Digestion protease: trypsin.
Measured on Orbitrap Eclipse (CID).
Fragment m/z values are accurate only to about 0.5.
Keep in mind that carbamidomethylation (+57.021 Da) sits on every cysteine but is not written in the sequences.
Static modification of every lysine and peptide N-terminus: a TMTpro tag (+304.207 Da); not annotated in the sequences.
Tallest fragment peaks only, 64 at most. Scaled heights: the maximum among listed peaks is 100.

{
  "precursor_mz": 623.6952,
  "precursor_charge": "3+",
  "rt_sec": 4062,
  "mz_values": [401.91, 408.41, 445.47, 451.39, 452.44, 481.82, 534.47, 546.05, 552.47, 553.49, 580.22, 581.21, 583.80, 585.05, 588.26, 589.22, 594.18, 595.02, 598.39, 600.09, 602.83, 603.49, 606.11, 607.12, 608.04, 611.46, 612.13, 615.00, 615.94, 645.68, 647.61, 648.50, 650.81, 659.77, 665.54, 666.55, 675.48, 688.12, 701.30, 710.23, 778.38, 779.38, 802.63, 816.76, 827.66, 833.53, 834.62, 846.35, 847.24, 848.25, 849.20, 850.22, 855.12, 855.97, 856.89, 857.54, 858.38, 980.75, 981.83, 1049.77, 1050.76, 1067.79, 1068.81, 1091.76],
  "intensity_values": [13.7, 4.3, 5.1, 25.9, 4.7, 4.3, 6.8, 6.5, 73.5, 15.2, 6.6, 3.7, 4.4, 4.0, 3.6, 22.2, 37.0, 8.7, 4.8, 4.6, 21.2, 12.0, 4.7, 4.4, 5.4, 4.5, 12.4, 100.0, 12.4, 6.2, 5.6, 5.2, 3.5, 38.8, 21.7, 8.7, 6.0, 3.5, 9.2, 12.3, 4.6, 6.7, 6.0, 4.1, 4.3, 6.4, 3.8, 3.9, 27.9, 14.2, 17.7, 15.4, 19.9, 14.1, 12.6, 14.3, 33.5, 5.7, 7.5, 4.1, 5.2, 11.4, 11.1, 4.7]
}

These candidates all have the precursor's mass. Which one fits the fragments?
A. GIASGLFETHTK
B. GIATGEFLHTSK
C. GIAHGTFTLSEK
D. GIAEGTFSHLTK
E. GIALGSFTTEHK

Select D (GIAEGTFSHLTK). b and y ions matched in the spectrum: 5 for A, 11 for B, 6 for C, 14 for D and 6 for E.

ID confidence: confident
Peak annotations: 451.39 y1 | 552.47 y2 | 665.54 y3 | 802.63 y4 | 401.91 y4 2+ | 675.48 b4 | 833.53 b6 | 980.75 b7 | 1067.79 b8 | 602.83 b9 2+ | 659.77 b10 2+ | 710.23 b11 2+ | 594.18 b9-H2O 2+ | 452.44 y1 isotope | 553.49 y2 isotope | 666.55 y3 isotope | 834.62 b6 isotope